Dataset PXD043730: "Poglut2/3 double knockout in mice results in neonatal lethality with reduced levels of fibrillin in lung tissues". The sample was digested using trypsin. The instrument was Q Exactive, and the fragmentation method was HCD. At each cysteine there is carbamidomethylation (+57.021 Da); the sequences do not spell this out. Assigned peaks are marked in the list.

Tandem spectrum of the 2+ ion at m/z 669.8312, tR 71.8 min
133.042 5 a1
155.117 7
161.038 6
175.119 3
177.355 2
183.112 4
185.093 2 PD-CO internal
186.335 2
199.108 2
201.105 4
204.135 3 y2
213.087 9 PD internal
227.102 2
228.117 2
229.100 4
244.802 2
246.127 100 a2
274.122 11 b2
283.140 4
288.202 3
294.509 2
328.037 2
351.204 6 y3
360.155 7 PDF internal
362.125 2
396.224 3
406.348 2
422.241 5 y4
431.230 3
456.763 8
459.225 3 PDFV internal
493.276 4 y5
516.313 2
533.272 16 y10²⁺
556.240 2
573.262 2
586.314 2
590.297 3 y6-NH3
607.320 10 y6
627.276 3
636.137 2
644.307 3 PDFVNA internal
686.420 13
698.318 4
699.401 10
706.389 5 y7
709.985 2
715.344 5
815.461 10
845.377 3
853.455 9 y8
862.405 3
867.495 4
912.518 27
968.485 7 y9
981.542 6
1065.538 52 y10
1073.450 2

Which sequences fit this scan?
CIPDFVNAAFGK
Conf.: very strong, 99%
Not ruled out: -

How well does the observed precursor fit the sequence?
Taking 669.8292 as the calculated m/z, the error equals +3.0 ppm.

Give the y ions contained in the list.
y2, y3, y4, y5, y6, y7, y8, y9 and y10.

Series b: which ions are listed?
b2.